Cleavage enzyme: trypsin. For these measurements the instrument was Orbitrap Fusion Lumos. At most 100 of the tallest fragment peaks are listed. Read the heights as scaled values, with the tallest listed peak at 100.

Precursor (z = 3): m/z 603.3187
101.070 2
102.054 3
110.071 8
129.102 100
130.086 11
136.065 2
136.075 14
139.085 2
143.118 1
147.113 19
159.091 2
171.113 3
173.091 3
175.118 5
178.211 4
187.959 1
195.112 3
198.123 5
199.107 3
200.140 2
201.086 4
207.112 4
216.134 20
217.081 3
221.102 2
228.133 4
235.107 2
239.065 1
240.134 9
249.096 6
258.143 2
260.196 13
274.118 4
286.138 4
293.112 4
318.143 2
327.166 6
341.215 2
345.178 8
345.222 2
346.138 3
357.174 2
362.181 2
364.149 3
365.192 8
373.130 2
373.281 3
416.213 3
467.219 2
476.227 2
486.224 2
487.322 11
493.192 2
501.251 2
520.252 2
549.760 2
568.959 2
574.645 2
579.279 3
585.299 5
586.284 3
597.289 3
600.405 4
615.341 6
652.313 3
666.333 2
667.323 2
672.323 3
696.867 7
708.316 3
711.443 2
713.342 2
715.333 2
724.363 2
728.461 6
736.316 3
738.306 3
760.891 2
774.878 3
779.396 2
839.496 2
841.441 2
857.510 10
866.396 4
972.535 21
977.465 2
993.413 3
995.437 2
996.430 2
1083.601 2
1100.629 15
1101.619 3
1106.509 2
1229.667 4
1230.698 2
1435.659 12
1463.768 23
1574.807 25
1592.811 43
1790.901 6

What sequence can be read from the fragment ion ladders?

With m/z 603.3187 and charge 3+, the precursor has a neutral mass of 1806.934 Da.

From the C-terminus, the y series, with water plus one proton (19.018) as its origin:
y1 147.113: +128.095 = K
y2 260.196: +113.083 = L/I
y3 373.281: +113.085 = L/I
y4 487.322: +114.041 = N
y5 600.405: +113.083 = L/I
y6 728.461: +128.056 = Q
y7 857.510: +129.049 = E
y8 972.535: +115.025 = D
y9 1100.629: +128.094 = K
y10 1229.667: +129.038 = E
y12 1463.768: +234.101 = a gap that could be A + Y, or F + S, or H + P
y13 1592.811: +129.043 = E
MH+ minus the last y ion: 215.13 = a gap that could be K + S

Take a proton (1.007) as the start and read the b series from the N-terminus:
b2 216.134: +215.127 = a gap that could be K + S
b3 345.178: +129.044 = E
b4 416.213: +71.035 = A
b5 579.279: +163.066 = Y
b6 708.316: +129.037 = E
b ion 1435.659: +727.343 = an open gap
Taking water and the last b ion from MH+ leaves 354.27 = an open gap

The steps fix <gap 215.127>EAYEKDEQLNLLK, where a mass stands for residues that they leave open. I and L are not distinguished.

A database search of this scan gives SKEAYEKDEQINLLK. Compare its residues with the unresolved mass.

SK weighs 215.127, for the gap of 215.127.
The peptide's calculated mass is 1806.936 Da.

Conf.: high, 99%
Peaks accounted for: 101.070 [Q immonium], 102.054 [E immonium], 129.102 [y1-H2O], 130.086 [y1-NH3], 136.075 [Y immonium], 147.113 [y1], 173.091 [b3²⁺], 198.123 [b2-H2O], 199.107 [b2-NH3], 200.140 [internal IN-CO], 201.086 [internal EA], 207.112 [internal AY-CO], 216.134 [b2], 228.133 [internal IN], 235.107 [internal AY], 240.134 [internal KE-H2O], 258.143 [internal KE], 260.196 [y2], 293.112 [internal YE], 327.166 [b3-H2O], 341.215 [internal INL], 345.178 [b3], 346.138 [internal EAY-H2O], 364.149 [internal EAY], 373.281 [y3], 416.213 [b4], 467.219 [b8-H2O²⁺], 476.227 [b8²⁺], 487.322 [y4], 493.192 [internal EAYE], 579.279 [b5], 600.405 [y5], 615.341 [y10²⁺], 652.313 [b11-H2O²⁺], 696.867 [y11²⁺], 708.316 [b6], 711.443 [y6-NH3], 728.461 [y6], 774.878 [b13²⁺], 839.496 [y7-H2O], 857.510 [y7], 972.535 [y8], 1083.601 [y9-NH3], 1100.629 [y9], 1229.667 [y10], 1435.659 [b12], 1463.768 [y12], 1574.807 [y13-H2O], 1592.811 [y13]